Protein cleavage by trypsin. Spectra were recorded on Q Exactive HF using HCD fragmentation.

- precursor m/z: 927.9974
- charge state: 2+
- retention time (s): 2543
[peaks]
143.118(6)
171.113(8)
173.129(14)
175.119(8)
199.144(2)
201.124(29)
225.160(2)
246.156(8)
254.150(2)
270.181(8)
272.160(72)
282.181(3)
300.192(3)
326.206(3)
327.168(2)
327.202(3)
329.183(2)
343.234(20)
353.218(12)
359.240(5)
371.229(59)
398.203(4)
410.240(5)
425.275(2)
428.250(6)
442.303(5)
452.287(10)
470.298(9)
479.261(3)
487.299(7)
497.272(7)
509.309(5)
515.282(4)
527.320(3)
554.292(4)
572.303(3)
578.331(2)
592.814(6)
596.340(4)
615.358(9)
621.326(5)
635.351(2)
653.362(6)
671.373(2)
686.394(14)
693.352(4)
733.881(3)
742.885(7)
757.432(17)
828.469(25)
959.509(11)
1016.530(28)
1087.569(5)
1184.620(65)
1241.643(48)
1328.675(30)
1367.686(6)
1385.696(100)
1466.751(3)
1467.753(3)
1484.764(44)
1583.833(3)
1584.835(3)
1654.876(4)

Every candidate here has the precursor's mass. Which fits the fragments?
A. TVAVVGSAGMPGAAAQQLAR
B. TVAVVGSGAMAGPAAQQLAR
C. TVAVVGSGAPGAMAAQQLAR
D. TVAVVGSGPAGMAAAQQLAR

Best fit: D
Matched fragment ions of the b and y series: 22 for A, 24 for B, 26 for C and 28 for D.

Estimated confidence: 99%
Assigned peaks: 143.118 -> int(VA-CO); 171.113 -> int(VA); 173.129 -> a2; 175.119 -> y1; 199.144 -> int(VV); 201.124 -> b2; 246.156 -> y2; 254.150 -> b3-H2O; 270.181 -> int(VAV); 272.160 -> b3; 327.202 -> int(AVVG); 343.234 -> a4; 353.218 -> b4-H2O; 359.240 -> y3; 371.229 -> b4; 442.303 -> a5; 452.287 -> b5-H2O; 470.298 -> b5; 487.299 -> y4; 509.309 -> b6-H2O; 527.320 -> b6; 592.814 -> y12(2+); 596.340 -> b7-H2O; 615.358 -> y5; 621.326 -> y13(2+); 653.362 -> b8-H2O; 671.373 -> b8; 686.394 -> y6; 693.352 -> y15(2+); 733.881 -> y16-H2O(2+); 742.885 -> y16(2+); 757.432 -> y7; 828.469 -> y8; 959.509 -> y9; 1016.530 -> y10; 1087.569 -> y11; 1184.620 -> y12; 1241.643 -> y13; 1328.675 -> y14; 1367.686 -> y15-H2O; 1385.696 -> y15; 1466.751 -> y16-H2O; 1467.753 -> y16-H2O M+1; 1484.764 -> y16; 1583.833 -> y17; 1584.835 -> y17 M+1; 1654.876 -> y18